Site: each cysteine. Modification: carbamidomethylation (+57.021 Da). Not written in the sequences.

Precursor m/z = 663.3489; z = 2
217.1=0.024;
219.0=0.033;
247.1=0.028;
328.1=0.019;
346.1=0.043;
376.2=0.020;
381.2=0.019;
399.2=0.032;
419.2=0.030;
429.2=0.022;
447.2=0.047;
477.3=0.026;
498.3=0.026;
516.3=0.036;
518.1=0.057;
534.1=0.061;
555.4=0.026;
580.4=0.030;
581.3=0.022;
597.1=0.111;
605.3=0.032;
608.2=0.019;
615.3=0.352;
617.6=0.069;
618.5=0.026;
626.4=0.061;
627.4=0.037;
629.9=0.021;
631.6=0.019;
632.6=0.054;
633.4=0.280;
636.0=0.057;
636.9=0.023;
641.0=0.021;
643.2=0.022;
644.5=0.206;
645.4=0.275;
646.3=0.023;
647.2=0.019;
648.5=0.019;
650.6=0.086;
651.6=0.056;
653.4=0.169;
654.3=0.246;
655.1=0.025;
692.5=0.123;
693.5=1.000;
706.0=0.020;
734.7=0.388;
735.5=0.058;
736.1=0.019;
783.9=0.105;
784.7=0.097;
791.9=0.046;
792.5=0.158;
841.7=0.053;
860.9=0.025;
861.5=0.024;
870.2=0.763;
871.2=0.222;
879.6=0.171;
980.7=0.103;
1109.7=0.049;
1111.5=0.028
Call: TDETSVPLTSAAK(+6.02) - 0.85
PTMs: a heavy SILAC label on K13
Calculated mass: 1324.6818 Da
Explained intensity: 42%
Protein's organism: Saccharomyces cerevisiae
Order not fixed by the main ion series: T1-D2, P7-K13
Fragment matches: {"693.5": "y7", "792.5": "y8", "879.6": "y9", "980.7": "y10", "1109.7": "y11", "555.4": "y11++", "217.1": "b2", "346.1": "b3", "447.2": "b4", "534.1": "b5", "633.4": "b6", "861.5": "y9-H2O", "328.1": "b3-H2O", "429.2": "b4-H2O", "516.3": "b5-H2O", "615.3": "b6-H2O", "419.2": "a4", "654.3": "precursor-H2O++"}

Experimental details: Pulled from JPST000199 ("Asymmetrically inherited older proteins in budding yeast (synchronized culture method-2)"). The sample derives from Saccharomyces cerevisiae. Sample details: run type: fraction series; material: daughter cells; time: one synchronized cell cycle from virgin G1 cells; fraction: 3. Proteolytic enzyme: trypsin. The instrument used was LTQ Orbitrap. Low-resolution MS/MS; allow 0.5 m/z on fragment masses.